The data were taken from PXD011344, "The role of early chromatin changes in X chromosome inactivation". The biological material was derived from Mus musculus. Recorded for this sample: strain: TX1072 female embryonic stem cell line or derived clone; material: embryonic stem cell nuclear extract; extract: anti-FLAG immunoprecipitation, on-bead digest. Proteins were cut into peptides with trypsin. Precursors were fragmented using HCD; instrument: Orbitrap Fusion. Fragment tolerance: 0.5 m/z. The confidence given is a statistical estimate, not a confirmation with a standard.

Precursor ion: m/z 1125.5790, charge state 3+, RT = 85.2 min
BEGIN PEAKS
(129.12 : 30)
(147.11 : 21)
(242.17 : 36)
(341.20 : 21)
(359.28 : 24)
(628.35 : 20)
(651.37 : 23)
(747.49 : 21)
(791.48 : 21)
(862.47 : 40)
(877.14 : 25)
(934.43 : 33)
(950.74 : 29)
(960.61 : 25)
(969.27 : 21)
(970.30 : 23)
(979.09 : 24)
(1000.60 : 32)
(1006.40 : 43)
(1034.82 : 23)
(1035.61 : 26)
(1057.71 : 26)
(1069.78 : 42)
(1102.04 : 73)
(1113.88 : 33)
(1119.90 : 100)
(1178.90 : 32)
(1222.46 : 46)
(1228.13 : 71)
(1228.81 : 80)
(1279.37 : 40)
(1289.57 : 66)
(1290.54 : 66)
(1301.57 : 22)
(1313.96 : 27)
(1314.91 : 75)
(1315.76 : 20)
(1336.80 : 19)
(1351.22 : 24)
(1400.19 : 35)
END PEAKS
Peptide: APGFGFGIAISGGRDN(+0.98)PHFQSGETSIVISDVLK (confidence 30%); else other (confidence 70%)
Observed mass: 3373.715 Da
Explained peaks:
- y1+, 147.11
- y3+, 359.28
- y22++, 1178.90
- y23++, 1222.46
- y24++, 1279.37
- y25++, 1314.91
- y27++, 1400.19
- y31+++, 1069.78
- y32+++, 1102.04
- b8+, 747.49
- b19++, 950.74
- b26++, 1301.57
- b27++, 1351.22
- b30+++, 1006.40
- y1-H2O+, 129.12
- y2-H2O+, 242.17
- y3-H2O+, 341.20
- b18++ or y25+++, 877.14
- precursor-H2O+++, 1119.90